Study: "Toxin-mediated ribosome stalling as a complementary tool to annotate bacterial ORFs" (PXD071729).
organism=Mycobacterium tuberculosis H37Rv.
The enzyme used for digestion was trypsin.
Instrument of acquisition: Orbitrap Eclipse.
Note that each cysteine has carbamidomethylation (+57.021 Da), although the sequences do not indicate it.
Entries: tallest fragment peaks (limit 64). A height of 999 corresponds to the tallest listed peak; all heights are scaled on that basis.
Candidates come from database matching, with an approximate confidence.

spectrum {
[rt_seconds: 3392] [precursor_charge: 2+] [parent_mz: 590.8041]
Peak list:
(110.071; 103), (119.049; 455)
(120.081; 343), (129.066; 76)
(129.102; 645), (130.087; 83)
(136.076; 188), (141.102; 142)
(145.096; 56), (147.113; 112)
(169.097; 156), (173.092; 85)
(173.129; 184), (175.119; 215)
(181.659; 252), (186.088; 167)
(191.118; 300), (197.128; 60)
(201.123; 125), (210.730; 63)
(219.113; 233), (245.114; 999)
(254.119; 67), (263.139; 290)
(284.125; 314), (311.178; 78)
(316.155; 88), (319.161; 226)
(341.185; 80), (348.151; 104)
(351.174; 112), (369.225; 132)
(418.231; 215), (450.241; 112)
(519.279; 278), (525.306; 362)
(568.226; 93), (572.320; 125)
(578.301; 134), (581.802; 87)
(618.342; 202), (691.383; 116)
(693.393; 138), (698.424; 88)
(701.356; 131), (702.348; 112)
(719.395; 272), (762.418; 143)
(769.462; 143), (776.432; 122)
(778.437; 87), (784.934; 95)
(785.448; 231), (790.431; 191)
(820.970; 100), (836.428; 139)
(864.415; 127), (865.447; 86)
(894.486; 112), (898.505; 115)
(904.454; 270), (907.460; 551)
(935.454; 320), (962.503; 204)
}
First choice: FAEAAIQVM[Oxidation]GK (very high, 99%)
Mods: oxidation on M9
Theoretical neutral mass: 1179.5958 Da
Mass error: -1.8 ppm
Protein: Probable lipid carrier protein or keto acyl-CoA thiolase Ltp3 (ltp3, I6YGD8)
Protein's organism: Mycobacterium tuberculosis
Measured neutral mass: 1179.594 Da
Ions assigned: 120.081 -> immonium F | 129.102 -> y1-H2O | 130.087 -> y1-NH3 | 147.113 -> y1 | 191.118 -> a2 | 219.113 -> b2 | 348.151 -> b3 | 351.174 -> y3 | 450.241 -> y4 | 578.301 -> y5 | 581.802 -> precursor-H2O^2 | 691.383 -> y6 | 698.424 -> y7-CH4SO | 762.418 -> y7 | 769.462 -> y8-CH4SO | 898.505 -> y9-CH4SO | 962.503 -> y9